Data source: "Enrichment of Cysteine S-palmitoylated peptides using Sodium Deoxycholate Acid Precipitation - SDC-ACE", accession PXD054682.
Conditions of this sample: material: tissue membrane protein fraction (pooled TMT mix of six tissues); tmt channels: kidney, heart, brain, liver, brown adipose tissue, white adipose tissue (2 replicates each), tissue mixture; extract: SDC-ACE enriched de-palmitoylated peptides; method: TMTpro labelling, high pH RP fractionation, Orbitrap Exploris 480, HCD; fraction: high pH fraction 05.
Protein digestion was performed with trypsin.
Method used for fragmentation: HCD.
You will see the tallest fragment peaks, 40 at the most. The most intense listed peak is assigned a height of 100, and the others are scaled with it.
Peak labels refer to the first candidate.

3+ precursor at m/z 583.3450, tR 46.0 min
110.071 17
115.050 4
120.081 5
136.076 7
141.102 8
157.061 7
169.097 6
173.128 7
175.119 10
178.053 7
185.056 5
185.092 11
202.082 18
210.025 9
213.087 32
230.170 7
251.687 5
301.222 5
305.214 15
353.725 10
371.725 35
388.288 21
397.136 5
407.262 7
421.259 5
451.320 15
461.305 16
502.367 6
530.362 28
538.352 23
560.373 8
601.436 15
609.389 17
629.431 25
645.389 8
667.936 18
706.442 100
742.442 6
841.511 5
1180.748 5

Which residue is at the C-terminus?
K (lysine).

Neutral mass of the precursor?
Computed: 1747.013 Da. Method: (m/z − 1.00728) × 3.

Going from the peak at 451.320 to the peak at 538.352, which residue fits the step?
Gap 87.032: serine (S), residue mass 87.032.

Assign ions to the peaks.
185.056: b(2)-NH3
202.082: b(2)
305.214: intact tag
353.725: y(4)²⁺
397.136: b(4)-NH3
451.320: y(1)
538.352: y(2)
609.389: y(3)
629.431: int. PK(tmtpro)V
645.389: int. DPK(tmtpro)
667.936: y(7)²⁺
706.442: y(4)
742.442: int. PDPK(tmtpro)
841.511: int. PDPK(tmtpro)V

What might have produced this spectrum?
SNPDPK(tmtpro)VPASK(tmtpro)
Probability: 0.99

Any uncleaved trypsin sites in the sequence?
Missed cleavages: 1; C-terminal to K6.

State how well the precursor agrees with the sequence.
The error is +0.4 ppm, given a calculated m/z of 583.3448.